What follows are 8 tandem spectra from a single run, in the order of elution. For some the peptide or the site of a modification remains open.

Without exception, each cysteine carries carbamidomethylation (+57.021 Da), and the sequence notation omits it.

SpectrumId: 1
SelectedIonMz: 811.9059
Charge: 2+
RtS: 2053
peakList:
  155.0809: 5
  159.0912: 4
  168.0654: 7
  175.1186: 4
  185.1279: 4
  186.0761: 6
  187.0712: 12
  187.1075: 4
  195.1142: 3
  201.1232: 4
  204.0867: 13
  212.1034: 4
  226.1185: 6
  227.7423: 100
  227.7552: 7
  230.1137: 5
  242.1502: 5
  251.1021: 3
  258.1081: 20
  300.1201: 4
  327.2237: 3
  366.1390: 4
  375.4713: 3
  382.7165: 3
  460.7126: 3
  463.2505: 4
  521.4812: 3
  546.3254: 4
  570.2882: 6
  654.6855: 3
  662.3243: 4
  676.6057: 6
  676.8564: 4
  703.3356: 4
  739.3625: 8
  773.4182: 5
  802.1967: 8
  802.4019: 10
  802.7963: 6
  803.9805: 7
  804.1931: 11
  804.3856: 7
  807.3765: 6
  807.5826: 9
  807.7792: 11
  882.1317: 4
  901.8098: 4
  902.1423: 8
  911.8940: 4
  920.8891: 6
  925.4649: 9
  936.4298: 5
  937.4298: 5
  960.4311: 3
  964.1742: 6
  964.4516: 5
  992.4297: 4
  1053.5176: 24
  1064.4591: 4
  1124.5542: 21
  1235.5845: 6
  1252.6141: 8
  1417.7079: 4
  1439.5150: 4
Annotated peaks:
* 463.2505 = y5
* 739.3625 = y7
* 925.4649 = y9
* 1053.5176 = y11
* 1124.5542 = y12
* 1252.6141 = y13
* 187.0712 = b2
* 258.1081 = b3
* 570.2882 = b6
* 201.1232 = y2-NH3
* 1235.5845 = y13-NH3
* 230.1137 = a3
Best hit: ADALQAGASVFESSAAK
Match confidence: secure, 99%

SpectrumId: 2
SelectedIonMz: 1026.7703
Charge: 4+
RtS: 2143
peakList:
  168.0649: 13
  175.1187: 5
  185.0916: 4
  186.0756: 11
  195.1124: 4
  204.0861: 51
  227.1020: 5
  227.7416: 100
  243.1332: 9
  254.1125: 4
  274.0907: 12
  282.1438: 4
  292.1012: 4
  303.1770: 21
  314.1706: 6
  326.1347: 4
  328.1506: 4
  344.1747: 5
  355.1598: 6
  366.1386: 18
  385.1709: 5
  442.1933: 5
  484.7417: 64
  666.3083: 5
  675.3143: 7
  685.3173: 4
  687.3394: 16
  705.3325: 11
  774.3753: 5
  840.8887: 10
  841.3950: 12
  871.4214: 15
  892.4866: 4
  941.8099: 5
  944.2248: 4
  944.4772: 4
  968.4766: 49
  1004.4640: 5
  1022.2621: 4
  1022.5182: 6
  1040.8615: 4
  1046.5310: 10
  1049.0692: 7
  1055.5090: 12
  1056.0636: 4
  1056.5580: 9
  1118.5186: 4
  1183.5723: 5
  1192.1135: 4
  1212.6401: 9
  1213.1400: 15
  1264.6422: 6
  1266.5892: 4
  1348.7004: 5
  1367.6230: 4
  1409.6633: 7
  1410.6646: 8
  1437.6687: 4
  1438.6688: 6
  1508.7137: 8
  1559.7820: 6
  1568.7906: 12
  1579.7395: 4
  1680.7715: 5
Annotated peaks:
* 175.1187 = y1
* 303.1770 = y2
* 687.3394 = y6
* 344.1747 = y6²⁺
* 774.3753 = y7
* 871.4214 = y8
* 968.4766 = y9
* 484.7417 = y9²⁺
* 1055.5090 = y10
* 1183.5723 = y11
* 1409.6633 = y13
* 705.3325 = y13²⁺
* 1680.7715 = y16
* 840.8887 = y16²⁺
* 1004.4640 = y19²⁺
* 243.1332 = b2
* 314.1706 = b3
* 1049.0692 = b21²⁺
* 1212.6401 = b24²⁺
* 1568.7906 = b31²⁺
* 1022.2621 = parent-H2O⁴⁺
* 1022.5182 = parent-NH3⁴⁺
* 185.0916 = int PS
* 195.1124 = int PP
* 227.1020 = int EP
* 282.1438 = int SPP
* 328.1506 = int PTE
* 355.1598 = int PEQ
* 385.1709 = int PATD
* 442.1933 = int SPEQ
* 685.3173 = int PPYPTE
* 841.3950 = y16²⁺ M+1
* 1213.1400 = b24²⁺ M+1
* 1410.6646 = y13 M+1
Best hit: LEAPPPPNLGSGLGTKPLPPYPTEPSSPEQSPPSPATDQR
Match confidence: probable, 90%

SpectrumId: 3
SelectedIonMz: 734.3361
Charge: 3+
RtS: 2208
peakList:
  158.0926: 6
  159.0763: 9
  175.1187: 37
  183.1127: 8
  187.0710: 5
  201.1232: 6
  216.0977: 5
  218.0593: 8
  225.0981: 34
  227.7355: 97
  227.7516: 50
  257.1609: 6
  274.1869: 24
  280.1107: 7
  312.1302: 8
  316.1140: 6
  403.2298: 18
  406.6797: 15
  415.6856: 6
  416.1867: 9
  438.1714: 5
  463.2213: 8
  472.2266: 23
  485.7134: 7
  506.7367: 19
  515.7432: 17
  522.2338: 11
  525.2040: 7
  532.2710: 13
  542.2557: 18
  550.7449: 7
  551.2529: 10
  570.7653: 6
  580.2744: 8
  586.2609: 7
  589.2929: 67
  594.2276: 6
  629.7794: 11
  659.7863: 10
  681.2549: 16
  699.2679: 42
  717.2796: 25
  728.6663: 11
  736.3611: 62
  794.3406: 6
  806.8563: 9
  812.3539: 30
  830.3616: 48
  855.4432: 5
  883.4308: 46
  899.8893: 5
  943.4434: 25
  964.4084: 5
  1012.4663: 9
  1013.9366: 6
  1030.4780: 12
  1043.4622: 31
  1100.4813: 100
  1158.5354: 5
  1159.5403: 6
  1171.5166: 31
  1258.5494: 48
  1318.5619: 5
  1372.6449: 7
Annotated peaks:
* 175.1187 = y1
* 274.1869 = y2
* 403.2298 = y3
* 532.2710 = y4
* 589.2929 = y5
* 736.3611 = y6
* 883.4308 = y7
* 1043.4622 = y8
* 522.2338 = y8²⁺
* 1100.4813 = y9
* 550.7449 = y9²⁺
* 1171.5166 = y10
* 586.2609 = y10²⁺
* 1258.5494 = y11
* 629.7794 = y11²⁺
* 225.0981 = b2
* 312.1302 = b3
* 717.2796 = b8
* 830.3616 = b9
* 415.6856 = b9²⁺
* 943.4434 = b10
* 472.2266 = b10²⁺
* 1030.4780 = b11
* 515.7432 = b11²⁺
* 1158.5354 = b13
* 1318.5619 = b14
* 659.7863 = b14²⁺
* 806.8563 = b16²⁺
* 899.8893 = b18²⁺
* 964.4084 = b19²⁺
* 1013.9366 = b20²⁺
* 158.0926 = y1-NH3
* 257.1609 = y2-NH3
* 438.1714 = b5-H2O
* 525.2040 = b6-H2O
* 699.2679 = b8-H2O
* 812.3539 = b9-H2O
* 406.6797 = b9-H2O²⁺
* 463.2213 = b10-H2O²⁺
* 1012.4663 = b11-H2O
* 506.7367 = b11-H2O²⁺
* 542.2557 = b12-H2O²⁺
* 570.7653 = b13-H2O²⁺
* 728.6663 = parent-NH3³⁺
* 159.0763 = int SA
* 183.1127 = int SL-H2O
* 187.0710 = int GE
* 201.1232 = int SL
* 216.0977 = int SAG
* 218.0593 = int GC
* 316.1140 = int GEE
* 1159.5403 = b13 M+1
Best hit: SHSGSSSSLLSAGCFFGEEVR
Match confidence: secure, 99%

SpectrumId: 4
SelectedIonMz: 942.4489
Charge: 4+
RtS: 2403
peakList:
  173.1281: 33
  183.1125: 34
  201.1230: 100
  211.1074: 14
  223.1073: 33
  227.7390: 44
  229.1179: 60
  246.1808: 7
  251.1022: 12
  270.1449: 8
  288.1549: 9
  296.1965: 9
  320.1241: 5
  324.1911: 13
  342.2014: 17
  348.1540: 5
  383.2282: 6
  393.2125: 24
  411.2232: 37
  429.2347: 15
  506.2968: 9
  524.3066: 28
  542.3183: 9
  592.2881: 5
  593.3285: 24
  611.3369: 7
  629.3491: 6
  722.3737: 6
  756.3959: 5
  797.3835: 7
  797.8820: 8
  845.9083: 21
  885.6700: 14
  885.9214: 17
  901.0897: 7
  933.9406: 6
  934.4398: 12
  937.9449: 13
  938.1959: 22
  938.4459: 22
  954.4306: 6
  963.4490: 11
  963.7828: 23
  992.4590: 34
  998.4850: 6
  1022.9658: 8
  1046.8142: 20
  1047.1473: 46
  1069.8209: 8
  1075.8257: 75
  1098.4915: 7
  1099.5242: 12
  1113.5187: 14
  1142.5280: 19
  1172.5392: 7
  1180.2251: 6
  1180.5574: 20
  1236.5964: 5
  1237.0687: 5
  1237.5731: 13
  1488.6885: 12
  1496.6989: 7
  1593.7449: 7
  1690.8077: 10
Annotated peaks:
* 246.1808 = y2
* 593.3285 = y5
* 722.3737 = y6
* 998.4850 = y8
* 1099.5242 = y9
* 1236.5964 = y10
* 1496.6989 = y12
* 1593.7449 = y13
* 797.3835 = y13²⁺
* 1690.8077 = y14
* 845.9083 = y14²⁺
* 954.4306 = y16²⁺
* 1022.9658 = y17²⁺
* 1172.5392 = y19²⁺
* 1237.0687 = y20²⁺
* 934.4398 = y23³⁺
* 963.4490 = y24³⁺
* 992.4590 = y25³⁺
* 1046.8142 = y26³⁺
* 1075.8257 = y27³⁺
* 1113.5187 = y28³⁺
* 1142.5280 = y29³⁺
* 1180.2251 = y30³⁺
* 229.1179 = b2
* 342.2014 = b3
* 429.2347 = b4
* 542.3183 = b5
* 629.3491 = b6
* 211.1074 = b2-H2O
* 324.1911 = b3-H2O
* 411.2232 = b4-H2O
* 524.3066 = b5-H2O
* 611.3369 = b6-H2O
* 201.1230 = a2
* 937.9449 = parent-H2O⁴⁺
* 938.1959 = parent-NH3⁴⁺
* 223.1073 = int SY-CO
* 251.1022 = int SY
* 270.1449 = int SIS-H2O
* 288.1549 = int SIS
* 348.1540 = int PSY
* 592.2881 = int PPPYH
* 797.8820 = y13²⁺ M+1
* 938.4459 = parent-NH3⁴⁺ M+1
* 963.7828 = y24³⁺ M+1
* 1047.1473 = y26³⁺ M+1
* 1180.5574 = y30³⁺ M+1
* 1237.5731 = y20²⁺ M+1
Best hit: EVLSISYSSTNLEWLHGCPPPYHTFEEPSYVK
Match confidence: secure, 99%

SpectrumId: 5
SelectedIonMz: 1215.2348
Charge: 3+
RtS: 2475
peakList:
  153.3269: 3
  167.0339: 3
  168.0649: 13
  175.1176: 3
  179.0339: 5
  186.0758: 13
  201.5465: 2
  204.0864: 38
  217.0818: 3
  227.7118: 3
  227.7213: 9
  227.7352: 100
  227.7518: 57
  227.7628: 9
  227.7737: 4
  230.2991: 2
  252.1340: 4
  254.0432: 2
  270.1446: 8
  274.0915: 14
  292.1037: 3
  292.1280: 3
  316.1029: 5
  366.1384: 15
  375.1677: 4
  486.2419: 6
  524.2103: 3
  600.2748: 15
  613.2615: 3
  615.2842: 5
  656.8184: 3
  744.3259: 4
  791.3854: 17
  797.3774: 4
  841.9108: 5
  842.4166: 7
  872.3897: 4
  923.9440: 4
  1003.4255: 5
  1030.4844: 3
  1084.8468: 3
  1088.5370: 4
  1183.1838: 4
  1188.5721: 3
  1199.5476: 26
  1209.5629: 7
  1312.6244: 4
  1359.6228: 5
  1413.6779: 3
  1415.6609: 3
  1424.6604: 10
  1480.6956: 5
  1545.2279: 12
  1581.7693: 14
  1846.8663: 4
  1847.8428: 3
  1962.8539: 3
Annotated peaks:
* 175.1176 = y1
* 486.2419 = y4
* 615.2842 = y5
* 744.3259 = y6
* 872.3897 = y7
* 1003.4255 = y8
* 1199.5476 = y10
* 600.2748 = y10²⁺
* 1312.6244 = y11
* 656.8184 = y11²⁺
* 1413.6779 = y12
* 1581.7693 = y14
* 791.3854 = y14²⁺
* 841.9108 = y15²⁺
* 1359.6228 = y24²⁺
* 1480.6956 = y26²⁺
* 613.2615 = b6
* 797.3774 = b8
* 375.1677 = b4-H2O
* 1209.5629 = parent-NH3³⁺
* 252.1340 = int TPA-H2O
* 270.1446 = int TPA
* 292.1280 = int YGA
* 524.2103 = int QEEH
* 842.4166 = y15²⁺ M+1
Best hit: ASFSYGALENNDSISEIYTPATLPVMQEEHSSR
Match confidence: probable, 90%

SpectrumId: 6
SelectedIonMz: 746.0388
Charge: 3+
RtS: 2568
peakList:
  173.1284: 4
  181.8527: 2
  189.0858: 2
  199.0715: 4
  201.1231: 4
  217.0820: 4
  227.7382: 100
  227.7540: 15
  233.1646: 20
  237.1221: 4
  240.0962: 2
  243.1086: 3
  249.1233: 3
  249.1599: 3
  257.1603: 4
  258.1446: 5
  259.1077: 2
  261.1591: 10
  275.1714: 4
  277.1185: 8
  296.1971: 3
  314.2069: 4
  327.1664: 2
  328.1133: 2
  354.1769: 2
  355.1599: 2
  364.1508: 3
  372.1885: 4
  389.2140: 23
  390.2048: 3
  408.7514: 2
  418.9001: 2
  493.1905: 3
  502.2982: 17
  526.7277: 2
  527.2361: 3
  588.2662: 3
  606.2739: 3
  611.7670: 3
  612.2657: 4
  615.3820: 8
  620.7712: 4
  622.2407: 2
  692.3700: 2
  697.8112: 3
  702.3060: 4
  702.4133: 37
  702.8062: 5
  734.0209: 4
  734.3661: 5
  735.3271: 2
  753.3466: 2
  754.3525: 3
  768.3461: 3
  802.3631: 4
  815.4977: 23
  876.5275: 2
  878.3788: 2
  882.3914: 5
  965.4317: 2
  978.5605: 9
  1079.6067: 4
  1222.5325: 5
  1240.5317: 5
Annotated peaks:
* 275.1714 = y2
* 389.2140 = y3
* 502.2982 = y4
* 615.3820 = y5
* 702.4133 = y6
* 815.4977 = y7
* 978.5605 = y8
* 1079.6067 = y9
* 261.1591 = b2
* 390.2048 = b3
* 606.2739 = b5
* 753.3466 = b6
* 882.3914 = b7
* 257.1603 = y2-H2O
* 258.1446 = y2-NH3
* 372.1885 = b3-H2O
* 588.2662 = b5-H2O
* 735.3271 = b6-H2O
* 965.4317 = b8-H2O
* 1240.5317 = b11-H2O
* 233.1646 = a2
* 173.1284 = int IS-CO
* 189.0858 = int TS
* 199.0715 = int ES-H2O
* 201.1231 = int IS
* 217.0820 = int ES
* 243.1086 = int NQ
* 249.1233 = int FE-CO
* 259.1077 = int FE-H2O
* 277.1185 = int FE
* 296.1971 = int ISI-H2O
* 314.2069 = int ISI
* 364.1508 = int FES
* 493.1905 = int FESE
Best hit: LFESEFETSSTYISILNQK
Match confidence: secure, 99%

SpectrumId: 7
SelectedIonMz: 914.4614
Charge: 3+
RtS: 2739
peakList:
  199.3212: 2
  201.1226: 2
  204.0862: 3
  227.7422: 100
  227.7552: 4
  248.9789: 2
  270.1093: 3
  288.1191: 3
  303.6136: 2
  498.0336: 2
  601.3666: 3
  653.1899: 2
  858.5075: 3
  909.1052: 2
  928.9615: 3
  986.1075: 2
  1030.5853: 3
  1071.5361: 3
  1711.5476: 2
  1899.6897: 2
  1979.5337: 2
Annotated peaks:
* 601.3666 = y6
* 858.5075 = y9
* 1030.5853 = y11
* 288.1191 = b3
* 201.1226 = y2-NH3
* 270.1093 = b3-H2O
Best hit: ASEISIASQVSGMAESYTASGIAQIAAK
Match confidence: uncertain, 60%
Competing matches: anything else - uncertain, 40%

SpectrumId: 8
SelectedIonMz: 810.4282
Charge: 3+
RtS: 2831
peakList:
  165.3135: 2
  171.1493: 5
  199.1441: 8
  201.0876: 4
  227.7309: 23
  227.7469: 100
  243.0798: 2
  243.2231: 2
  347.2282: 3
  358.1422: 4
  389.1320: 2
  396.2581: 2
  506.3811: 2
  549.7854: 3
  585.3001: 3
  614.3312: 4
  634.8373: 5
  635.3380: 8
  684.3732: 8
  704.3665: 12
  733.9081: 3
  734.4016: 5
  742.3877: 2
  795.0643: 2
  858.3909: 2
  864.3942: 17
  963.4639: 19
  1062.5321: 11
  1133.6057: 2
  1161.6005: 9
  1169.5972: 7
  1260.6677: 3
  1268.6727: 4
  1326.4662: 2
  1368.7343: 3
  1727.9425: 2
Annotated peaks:
* 347.2282 = y3
* 704.3665 = y6
* 864.3942 = y7
* 963.4639 = y8
* 1062.5321 = y9
* 1161.6005 = y10
* 1260.6677 = y11
* 614.3312 = b6
* 742.3877 = b8
* 1169.5972 = b13
* 1268.6727 = b14
* 358.1422 = int PME
* 389.1320 = int CPM
Best hit: GLLCGLGAGVAEAVVVVCPMETVK
Match confidence: probable, 90%

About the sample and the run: Cleaved with trypsin. The technique used to fragment the peptides was HCD.